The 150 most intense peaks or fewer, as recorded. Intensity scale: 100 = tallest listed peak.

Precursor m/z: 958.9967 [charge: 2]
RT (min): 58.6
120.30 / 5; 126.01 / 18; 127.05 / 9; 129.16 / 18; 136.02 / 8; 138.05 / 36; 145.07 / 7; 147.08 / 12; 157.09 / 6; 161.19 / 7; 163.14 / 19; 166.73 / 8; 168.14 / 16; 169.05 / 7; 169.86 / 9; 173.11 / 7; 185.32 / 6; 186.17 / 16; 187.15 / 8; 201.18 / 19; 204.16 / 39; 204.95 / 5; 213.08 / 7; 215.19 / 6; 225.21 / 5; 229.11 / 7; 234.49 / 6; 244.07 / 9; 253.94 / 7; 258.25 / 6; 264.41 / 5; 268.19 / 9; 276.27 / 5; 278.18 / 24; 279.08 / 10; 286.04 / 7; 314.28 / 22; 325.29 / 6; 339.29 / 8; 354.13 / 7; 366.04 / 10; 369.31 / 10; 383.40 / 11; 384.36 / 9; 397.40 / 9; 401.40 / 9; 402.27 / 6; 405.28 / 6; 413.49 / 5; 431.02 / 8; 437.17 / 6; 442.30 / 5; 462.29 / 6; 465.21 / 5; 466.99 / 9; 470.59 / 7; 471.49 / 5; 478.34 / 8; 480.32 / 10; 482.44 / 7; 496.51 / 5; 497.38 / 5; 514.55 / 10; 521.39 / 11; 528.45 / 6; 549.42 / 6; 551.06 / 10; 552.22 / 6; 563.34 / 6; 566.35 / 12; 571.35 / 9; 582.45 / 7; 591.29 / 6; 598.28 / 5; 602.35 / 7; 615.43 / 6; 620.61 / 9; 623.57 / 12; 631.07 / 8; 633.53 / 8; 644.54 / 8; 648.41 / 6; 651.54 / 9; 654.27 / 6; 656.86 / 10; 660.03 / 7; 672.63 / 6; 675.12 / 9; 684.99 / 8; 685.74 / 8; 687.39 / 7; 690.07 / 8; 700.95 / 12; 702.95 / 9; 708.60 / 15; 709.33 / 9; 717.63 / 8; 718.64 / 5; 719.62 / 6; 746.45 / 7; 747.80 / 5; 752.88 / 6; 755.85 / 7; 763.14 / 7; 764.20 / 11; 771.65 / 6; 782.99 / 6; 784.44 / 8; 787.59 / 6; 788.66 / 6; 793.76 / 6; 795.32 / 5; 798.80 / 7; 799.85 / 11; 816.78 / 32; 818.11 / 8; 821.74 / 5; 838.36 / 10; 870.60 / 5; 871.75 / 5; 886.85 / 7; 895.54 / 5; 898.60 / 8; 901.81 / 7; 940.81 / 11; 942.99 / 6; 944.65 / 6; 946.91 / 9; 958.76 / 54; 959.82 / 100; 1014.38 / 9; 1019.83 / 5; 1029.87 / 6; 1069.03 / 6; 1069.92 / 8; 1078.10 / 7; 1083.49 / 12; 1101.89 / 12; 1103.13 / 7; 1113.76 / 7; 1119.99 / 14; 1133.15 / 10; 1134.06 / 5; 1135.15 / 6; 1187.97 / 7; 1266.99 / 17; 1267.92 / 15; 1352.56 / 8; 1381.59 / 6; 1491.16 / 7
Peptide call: EAILSHFSTDPVAASIMK - confident
PTMs: none
Chemical formula: C85H137N21O27S
Intensity explained: 18%
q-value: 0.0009
Neutral mass: 1915.979 Da
Order taken from the database: E1-A2, L4-S5, S8-D10, S15-I16
Annotated peaks: y(8) 816.78 | y(2) 278.18 | b(3) 314.28 | b(2) 201.18 | y(1)-H2O 129.16 | y(12) 1266.99 | y(12) M+1 1267.92 | y(11) 1119.99 | a(6) 623.57 | b(10) 1101.89 | y(1) 147.08 | b(5) 514.55 | y(6) 620.61 | b(6) 651.54 | y(4) 478.34 | b(6)-H2O 633.53 | y(5) 549.42 | y(7) 719.62 | Imm-F 120.30 | b(5)-H2O 496.51

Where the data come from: In terms of species, the sample is from Sus scrofa domesticus. Extracellular vesicles isolated from seminal plasma by differential ultracentrifugation and 0.22 µm filtration; lysed in 8 M urea, reduced, alkylated, trypsin-digested by FASP; C18 nano-LC with 12-step separation on Orbitrap Fusion, data-dependent MS/MS. Conditions of this sample: strain: Yorkshire; material: seminal plasma extracellular vesicles; extract: ultracentrifugation-isolated vesicles, urea lysis, FASP trypsin digest. Proteins were proteolysed with trypsin. Fragmentation by HCD; spectra measured on Orbitrap Fusion. MS2 resolution: low (0.5 m/z tolerance).